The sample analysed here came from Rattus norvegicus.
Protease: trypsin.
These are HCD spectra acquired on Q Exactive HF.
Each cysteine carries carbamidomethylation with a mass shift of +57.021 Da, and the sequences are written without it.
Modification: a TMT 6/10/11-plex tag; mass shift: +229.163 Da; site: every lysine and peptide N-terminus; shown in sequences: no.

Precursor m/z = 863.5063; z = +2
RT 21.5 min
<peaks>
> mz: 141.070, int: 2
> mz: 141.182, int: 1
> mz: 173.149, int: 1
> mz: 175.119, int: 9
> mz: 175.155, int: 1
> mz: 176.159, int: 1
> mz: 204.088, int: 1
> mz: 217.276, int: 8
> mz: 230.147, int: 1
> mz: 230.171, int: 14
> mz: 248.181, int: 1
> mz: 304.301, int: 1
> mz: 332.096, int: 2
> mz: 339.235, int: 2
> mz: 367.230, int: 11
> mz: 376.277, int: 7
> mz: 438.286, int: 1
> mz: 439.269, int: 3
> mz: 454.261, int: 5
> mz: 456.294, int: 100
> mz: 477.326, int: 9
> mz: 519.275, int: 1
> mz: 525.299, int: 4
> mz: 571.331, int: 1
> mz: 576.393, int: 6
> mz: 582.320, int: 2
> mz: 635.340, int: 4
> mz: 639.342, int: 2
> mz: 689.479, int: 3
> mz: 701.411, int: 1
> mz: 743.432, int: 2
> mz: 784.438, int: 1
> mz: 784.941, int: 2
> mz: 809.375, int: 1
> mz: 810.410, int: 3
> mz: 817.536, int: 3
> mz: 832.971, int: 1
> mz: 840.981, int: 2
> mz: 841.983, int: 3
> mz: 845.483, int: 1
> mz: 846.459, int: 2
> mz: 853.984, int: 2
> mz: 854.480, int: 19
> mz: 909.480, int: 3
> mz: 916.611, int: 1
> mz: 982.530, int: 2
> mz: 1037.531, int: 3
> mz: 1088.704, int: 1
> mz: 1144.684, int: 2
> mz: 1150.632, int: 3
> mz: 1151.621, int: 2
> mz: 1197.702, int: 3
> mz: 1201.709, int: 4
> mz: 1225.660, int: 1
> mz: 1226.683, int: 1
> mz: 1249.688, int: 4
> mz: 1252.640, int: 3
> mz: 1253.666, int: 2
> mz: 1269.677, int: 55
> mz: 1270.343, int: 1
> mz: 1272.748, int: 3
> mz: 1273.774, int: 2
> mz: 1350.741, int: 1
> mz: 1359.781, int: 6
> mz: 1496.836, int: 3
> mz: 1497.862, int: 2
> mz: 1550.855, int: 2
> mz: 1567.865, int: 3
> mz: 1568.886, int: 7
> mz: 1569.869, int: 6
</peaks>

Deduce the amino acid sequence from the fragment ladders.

Precursor at m/z 863.5063 and 2+, hence neutral mass 1724.998 Da.

y-ion series, C-terminus onward, starting at 19.018 (water plus a proton):
y1 376.277: +357.259 = K(+229.16)
y2 477.326: +101.049 = T
y3 576.393: +99.067 = V
y4 689.479: +113.086 = L/I
y5 817.536: +128.057 = Q
y6 916.611: +99.075 = V
y(n) 1144.684: +228.073 = possibly N + N
y(n) 1201.709: +57.025 = G
y(n) 1272.748: +71.039 = A
y(n) 1359.781: +87.033 = S
Gap between the last y ion and the whole peptide (MH+): 366.22 = H with the terminal +229.16

Here is the b series, read from the N-terminus and starting from a proton (1.007):
b1 367.230: +366.223 = H with the terminal +229.16
b2 454.261: +87.031 = S
b3 525.299: +71.038 = A
b4 582.320: +57.021 = G
b5 639.342: +57.022 = G
b7 810.410: +171.068 = a gap that may be G + N (this step gives no order)
b8 909.480: +99.070 = V
b9 1037.531: +128.051 = Q
b10 1150.632: +113.101 = L/I
b11 1249.688: +99.056 = V
b12 1350.741: +101.053 = T
The gap from the last b ion to the whole peptide (MH+, less water) is 357.25, which corresponds to K(+229.16)

From these steps alone: HSAGG<171.068>VQLVTK. L stands for leucine or isoleucine, which have the same mass.

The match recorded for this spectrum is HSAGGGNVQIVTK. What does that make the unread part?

- GN: calculated 171.064, observed 171.068
Whole peptide: calculated 1724.994 Da, measured 1724.998.

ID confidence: 99%
Peak labels:
230.171,tag ion
339.235,a(1)
367.230,b(1)
376.277,y(1)
454.261,b(2)
477.326,y(2)
519.275,b(9)^2
525.299,b(3)
576.393,y(3)
582.320,b(4)
639.342,b(5)
689.479,y(4)
810.410,b(7)
817.536,y(5)
909.480,b(8)
916.611,y(6)
1037.531,b(9)
1144.684,y(9)
1150.632,b(10)
1201.709,y(10)
1249.688,b(11)
1272.748,y(11)
1350.741,b(12)
1359.781,y(12)